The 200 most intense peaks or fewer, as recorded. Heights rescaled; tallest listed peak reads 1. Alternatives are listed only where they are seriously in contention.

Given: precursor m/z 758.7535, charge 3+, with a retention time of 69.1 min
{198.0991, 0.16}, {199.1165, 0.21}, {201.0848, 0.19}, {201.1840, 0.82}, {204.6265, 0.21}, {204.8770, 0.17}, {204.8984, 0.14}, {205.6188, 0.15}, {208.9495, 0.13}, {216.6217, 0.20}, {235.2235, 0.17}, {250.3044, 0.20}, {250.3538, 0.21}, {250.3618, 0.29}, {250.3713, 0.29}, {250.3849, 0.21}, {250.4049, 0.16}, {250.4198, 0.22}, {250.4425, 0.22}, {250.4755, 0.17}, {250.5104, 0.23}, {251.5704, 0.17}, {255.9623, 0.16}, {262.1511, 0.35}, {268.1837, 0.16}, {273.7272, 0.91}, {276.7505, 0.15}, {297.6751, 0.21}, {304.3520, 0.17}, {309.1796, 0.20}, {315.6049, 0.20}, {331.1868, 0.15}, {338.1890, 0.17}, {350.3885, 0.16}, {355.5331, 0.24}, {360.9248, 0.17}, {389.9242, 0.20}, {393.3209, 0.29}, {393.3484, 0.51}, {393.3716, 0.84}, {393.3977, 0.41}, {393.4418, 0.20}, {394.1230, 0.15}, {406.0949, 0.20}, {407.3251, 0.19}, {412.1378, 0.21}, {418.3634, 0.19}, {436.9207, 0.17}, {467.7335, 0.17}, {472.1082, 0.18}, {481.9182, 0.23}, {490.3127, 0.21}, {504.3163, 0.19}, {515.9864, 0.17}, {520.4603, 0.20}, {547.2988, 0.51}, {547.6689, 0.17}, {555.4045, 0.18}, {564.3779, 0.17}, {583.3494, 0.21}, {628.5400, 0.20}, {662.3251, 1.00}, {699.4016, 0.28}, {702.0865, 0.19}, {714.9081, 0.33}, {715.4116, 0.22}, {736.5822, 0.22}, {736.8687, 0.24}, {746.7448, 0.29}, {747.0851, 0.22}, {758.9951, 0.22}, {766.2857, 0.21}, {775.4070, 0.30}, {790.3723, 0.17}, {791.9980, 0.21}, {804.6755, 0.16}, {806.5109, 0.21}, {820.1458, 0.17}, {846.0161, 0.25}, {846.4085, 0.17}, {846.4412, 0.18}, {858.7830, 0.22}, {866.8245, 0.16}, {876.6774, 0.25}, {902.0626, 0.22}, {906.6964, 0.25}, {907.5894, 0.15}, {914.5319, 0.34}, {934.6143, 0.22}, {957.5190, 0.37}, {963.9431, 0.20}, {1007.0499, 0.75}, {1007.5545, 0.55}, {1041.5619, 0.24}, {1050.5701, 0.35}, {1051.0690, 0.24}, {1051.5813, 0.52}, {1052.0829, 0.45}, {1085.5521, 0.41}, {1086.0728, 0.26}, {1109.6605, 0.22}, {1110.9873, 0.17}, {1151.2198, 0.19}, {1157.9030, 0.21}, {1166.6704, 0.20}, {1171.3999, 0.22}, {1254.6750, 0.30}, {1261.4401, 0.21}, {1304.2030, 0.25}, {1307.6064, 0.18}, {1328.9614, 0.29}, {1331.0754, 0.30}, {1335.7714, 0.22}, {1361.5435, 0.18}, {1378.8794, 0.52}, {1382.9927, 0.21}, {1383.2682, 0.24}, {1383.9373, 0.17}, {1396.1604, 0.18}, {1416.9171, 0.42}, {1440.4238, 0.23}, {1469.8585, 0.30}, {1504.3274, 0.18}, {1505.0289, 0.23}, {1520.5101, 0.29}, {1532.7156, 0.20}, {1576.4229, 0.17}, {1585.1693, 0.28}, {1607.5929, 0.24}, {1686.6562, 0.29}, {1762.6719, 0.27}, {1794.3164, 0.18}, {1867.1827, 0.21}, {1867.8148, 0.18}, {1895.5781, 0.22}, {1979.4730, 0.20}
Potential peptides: {"TAFAPLSLLGSSLGLALDWVSR": "90%"}
Modifications: none
Matched intensity: 11%
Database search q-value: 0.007
Source protein: Low-density lipoprotein receptor-related protein 2 (Lrp2, A2ARV4)
Protein positions: 1813-1834
Order not fixed by the main ion series: T1-A2, F3-L9, G10-L15, W19-V20, S21-R22
Peak identities: [(262.1511, "y2"), (547.2988, "y4"), (662.3251, "y5"), (775.4070, "y6"), (846.4412, "y7"), (914.5319, "b9"), (1051.5813, "y20^2"), (1052.0829, "y20^2 13C")]

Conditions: organism=Mus musculus. Conditions of this sample: genotype: humanized sickle cell disease (Townes); material: urinary exosomes. The proteins underwent trypsin digestion. Note that the data were acquired on LTQ Orbitrap with CID fragmentation.